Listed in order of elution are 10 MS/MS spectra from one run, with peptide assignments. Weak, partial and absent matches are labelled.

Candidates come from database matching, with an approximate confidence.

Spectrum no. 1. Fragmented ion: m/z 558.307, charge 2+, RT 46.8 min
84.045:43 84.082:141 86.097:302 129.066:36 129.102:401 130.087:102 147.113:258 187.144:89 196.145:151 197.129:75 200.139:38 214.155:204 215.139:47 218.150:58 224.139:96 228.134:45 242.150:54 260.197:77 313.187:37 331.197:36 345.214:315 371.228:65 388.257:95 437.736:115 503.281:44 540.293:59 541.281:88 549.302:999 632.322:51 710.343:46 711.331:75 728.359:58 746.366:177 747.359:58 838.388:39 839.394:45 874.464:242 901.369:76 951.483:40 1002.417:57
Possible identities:
#1 QIKNEDQLK (firm, 99%)
Calculated mass: 1114.5982 Da
Ions assigned: imm E-H2O = 84.05, imm K-NH3 = 84.08, imm L/I = 86.10, y1-H2O+ = 129.10, y1-NH3+ = 130.09, y1+ = 147.11, a2+ = 214.16, b2-H2O+ = 224.14, b2+ = 242.15, y2+ = 260.20, y3-NH3+ = 371.23, y3+ = 388.26, y7++ = 437.74, y4+ = 503.28, p-H2O++ = 549.30, y5+ = 632.32, b6-H2O+ = 710.34, b6-NH3+ = 711.33, b6+ = 728.36, y6+ = 746.37, b7-NH3+ = 839.39, y7+ = 874.46, b8-H2O+ = 951.48

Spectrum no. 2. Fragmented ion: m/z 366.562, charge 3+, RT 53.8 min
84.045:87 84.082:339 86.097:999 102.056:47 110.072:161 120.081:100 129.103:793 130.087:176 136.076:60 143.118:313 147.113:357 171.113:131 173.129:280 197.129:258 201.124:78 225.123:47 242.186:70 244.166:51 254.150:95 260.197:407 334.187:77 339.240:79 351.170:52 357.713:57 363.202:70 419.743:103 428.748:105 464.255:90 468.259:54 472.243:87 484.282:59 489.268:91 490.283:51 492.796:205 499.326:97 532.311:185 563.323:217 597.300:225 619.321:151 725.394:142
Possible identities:
#1 IKEVRPDIK (firm, 99%)
Calculated mass: 1096.6604 Da
Ions assigned: imm E-H2O = 84.05, imm K-NH3 = 84.08, imm L/I = 86.10, imm E = 102.06, y1-H2O+ = 129.10, y1-NH3+ = 130.09, y1+ = 147.11, b2+ = 242.19, y2+ = 260.20, b7++ = 419.74, y7++ = 428.75, int(VRPD) = 468.26, y8-NH3++ = 484.28, y8++ = 492.80

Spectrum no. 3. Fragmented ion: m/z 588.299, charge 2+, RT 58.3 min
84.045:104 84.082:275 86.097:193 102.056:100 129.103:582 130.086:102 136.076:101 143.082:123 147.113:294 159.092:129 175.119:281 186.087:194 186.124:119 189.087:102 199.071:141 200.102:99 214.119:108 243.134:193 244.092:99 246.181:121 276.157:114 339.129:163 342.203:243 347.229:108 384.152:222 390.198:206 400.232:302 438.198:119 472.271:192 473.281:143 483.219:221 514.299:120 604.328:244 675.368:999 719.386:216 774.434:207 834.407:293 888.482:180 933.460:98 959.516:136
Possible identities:
#1 ESANVAQESLK (firm, 99%)
Calculated mass: 1174.5830 Da
Ions assigned: imm E-H2O = 84.05, imm K-NH3 = 84.08, imm L/I = 86.10, a1+ = 102.06, y1-H2O+ = 129.10, y1-NH3+ = 130.09, y1+ = 147.11, int(AN) = 186.09, int(NV-CO) = 186.12, a2+ = 189.09, b2-H2O+ = 199.07, int(AQ) = 200.10, int(NV) = 214.12, y3+ = 347.23, b4-H2O+ = 384.15, b5-H2O+ = 483.22, y5+ = 604.33, y6+ = 675.37, y7+ = 774.43, y8+ = 888.48, y9+ = 959.52

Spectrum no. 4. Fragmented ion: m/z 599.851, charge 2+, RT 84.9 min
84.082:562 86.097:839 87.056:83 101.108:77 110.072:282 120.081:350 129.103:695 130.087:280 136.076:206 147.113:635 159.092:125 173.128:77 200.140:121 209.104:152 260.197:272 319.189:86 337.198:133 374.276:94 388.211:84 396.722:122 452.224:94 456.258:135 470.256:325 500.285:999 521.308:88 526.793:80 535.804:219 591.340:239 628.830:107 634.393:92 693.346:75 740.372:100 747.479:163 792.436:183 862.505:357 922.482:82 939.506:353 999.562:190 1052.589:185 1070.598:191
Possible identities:
#1 AHDLLNFKIK (speculative, 30%)
#2 AHDLLNFIKK (speculative, 10%)
#3 something unlisted (tentative, 60%)
Ions assigned (best match): imm K-NH3 = 84.08, imm L/I = 86.10, imm N = 87.06, imm K = 101.11, imm H = 110.07, imm F = 120.08, y1-H2O+ = 129.10, y1-NH3+ = 130.09, y1+ = 147.11, b2+ = 209.10, y2+ = 260.20, b8++ = 470.26, b9++ = 526.79, p-NH3++ = 591.34, b8-NH3+ = 922.48, b8+ = 939.51, b9+ = 1052.59

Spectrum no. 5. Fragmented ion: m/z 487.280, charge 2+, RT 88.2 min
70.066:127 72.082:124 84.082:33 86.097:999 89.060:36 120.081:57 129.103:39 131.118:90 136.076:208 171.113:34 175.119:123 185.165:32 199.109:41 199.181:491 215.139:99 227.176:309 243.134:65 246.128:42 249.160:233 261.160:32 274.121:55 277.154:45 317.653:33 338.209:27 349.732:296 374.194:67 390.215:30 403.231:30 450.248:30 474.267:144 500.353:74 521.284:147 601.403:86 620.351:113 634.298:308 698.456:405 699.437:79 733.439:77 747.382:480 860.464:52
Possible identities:
#1 LLLC(+57.02)ALDR (firm, 99%)
Calculated mass: 972.5426 Da
Ions assigned: imm L/I = 86.10, y1+ = 175.12, a2+ = 199.18, b2+ = 227.18, int(LC(+57.02)-CO) = 246.13, int(LC(+57.02)) = 274.12, y5++ = 317.65, y6++ = 374.19, y3+ = 403.23, y4+ = 474.27, y5+ = 634.30, y6+ = 747.38, y7+ = 860.46

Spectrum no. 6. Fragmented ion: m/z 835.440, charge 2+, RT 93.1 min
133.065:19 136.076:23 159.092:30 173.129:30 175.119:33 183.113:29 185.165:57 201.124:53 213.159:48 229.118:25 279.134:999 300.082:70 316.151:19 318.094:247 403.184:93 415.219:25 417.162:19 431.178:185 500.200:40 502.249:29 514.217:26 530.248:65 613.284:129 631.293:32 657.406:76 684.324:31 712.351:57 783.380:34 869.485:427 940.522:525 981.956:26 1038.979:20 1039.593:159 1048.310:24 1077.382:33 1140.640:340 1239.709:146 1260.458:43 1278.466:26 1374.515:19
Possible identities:
#1 DSDIVTVAPDQLLQR (firm, 99%)
Calculated mass: 1668.8683 Da
Ions assigned: int(VT-CO) = 173.13, y1+ = 175.12, int(VT-H2O) = 183.11, int(IV-CO) = 185.17, int(VT) = 201.12, int(IV) = 213.16, int(DI) = 229.12, b3-H2O+ = 300.08, int(SDI) = 316.15, b3+ = 318.09, a4+ = 403.18, int(SDIV) = 415.22, b4+ = 431.18, a5+ = 502.25, b5+ = 530.25, b6-H2O+ = 613.28, b6+ = 631.29, y5+ = 657.41, b7-H2O+ = 712.35, y7+ = 869.49, y8+ = 940.52, y9+ = 1039.59, y10+ = 1140.64, y11+ = 1239.71

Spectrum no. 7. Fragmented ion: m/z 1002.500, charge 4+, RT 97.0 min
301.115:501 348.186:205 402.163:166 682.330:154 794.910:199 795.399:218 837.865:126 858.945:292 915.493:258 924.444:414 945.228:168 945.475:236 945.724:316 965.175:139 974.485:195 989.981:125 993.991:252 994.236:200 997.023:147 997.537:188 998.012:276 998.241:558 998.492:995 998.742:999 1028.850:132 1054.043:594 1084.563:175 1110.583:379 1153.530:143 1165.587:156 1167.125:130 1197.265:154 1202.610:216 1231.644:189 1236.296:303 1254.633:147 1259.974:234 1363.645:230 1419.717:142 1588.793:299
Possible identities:
#1 NDATNNQELDKNSTELLNYLKPKPLNDGYENISNK (good, 90%)
Calculated mass: 4005.9556 Da
Ions assigned: b3+ = 301.12, y3+ = 348.19, b4+ = 402.16, y12++ = 682.33, y14++ = 794.91, b15++ = 837.87, y15++ = 858.95, y16++ = 915.49, y8+ = 924.44, y33++++ = 945.23, y33++++ iso1 = 945.48, y33++++ iso2 = 945.72, y17++ = 997.02, p-H2O++++ = 998.01, p-NH3++++ = 998.24, p-NH3++++ iso1 = 998.49, p-NH3++++ iso2 = 998.74, y18++ = 1054.04, y19++ = 1110.58, y10+ = 1153.53, y20++ = 1167.13, y31+++ = 1202.61, y21++ = 1231.64, y32+++ = 1236.30, y33+++ = 1259.97, y12+ = 1363.65, y14+ = 1588.79

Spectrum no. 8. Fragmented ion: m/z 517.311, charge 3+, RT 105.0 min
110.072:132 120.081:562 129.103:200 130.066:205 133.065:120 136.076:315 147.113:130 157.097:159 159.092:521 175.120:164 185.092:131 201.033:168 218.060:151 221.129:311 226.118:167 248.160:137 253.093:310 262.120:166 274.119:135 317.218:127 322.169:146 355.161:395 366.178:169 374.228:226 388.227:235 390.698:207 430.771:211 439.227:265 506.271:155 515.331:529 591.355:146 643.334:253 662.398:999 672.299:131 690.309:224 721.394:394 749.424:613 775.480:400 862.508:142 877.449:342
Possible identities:
#1 DHLKPALLFNLIR (firm, 99%)
Calculated mass: 1548.9140 Da
Ions assigned: imm H = 110.07, imm F = 120.08, y1+ = 175.12, b2+ = 253.09, b3+ = 366.18, b7++ = 388.23, y4+ = 515.33, y5+ = 662.40, y6+ = 775.48

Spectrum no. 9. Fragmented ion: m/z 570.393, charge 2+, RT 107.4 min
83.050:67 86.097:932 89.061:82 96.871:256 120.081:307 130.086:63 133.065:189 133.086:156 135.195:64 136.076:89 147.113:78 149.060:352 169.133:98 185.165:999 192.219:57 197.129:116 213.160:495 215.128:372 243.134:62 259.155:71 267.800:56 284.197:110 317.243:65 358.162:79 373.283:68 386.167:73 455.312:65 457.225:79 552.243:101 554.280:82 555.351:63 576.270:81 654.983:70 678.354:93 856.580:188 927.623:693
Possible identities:
#1 VIASAVLLLIK (good, 90%)
Calculated mass: 1138.7689 Da
Ions assigned: imm L/I = 86.10, y1-NH3+ = 130.09, y1+ = 147.11, a2+ = 185.17, b2+ = 213.16, b3+ = 284.20, y3+ = 373.28, y9-H2O++ = 455.31, y8+ = 856.58, y9+ = 927.62

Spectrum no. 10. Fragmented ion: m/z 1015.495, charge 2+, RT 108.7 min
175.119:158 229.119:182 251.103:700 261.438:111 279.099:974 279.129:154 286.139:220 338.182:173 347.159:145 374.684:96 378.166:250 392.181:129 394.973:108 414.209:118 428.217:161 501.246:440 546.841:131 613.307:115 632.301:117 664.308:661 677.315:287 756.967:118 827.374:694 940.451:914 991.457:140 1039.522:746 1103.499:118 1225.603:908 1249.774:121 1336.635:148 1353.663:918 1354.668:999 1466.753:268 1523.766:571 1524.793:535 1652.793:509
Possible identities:
#1 DYVEGLQWVLYYYYR (firm, 99%)
Calculated mass: 2028.9622 Da
Ions assigned: y1+ = 175.12, int(VE) = 229.12, a2+ = 251.10, b2+ = 279.10, int(VEG) = 286.14, y2+ = 338.18, b3+ = 378.17, int(YVE) = 392.18, int(EGLQ) = 428.22, y3+ = 501.25, y8++ = 613.31, y4+ = 664.31, b6+ = 677.32, y5+ = 827.37, y6+ = 940.45, b8+ = 991.46, y7+ = 1039.52, y8+ = 1225.60, y9-NH3+ = 1336.64, y9+ = 1353.66, y9+ iso1 = 1354.67, y10+ = 1466.75, y11+ = 1523.77, y12+ = 1652.79

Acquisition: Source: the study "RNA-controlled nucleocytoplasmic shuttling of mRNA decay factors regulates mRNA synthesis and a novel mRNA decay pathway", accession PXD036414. In terms of species, the sample is from Saccharomyces cerevisiae. Sample conditions: treatment: anti-FLAG pull-down (bait Xrn1-FLAG); extract: SDS-PAGE in-gel tryptic digest. The proteins had been digested by trypsin. Fragmentation was carried out by HCD, with Q Exactive as the instrument.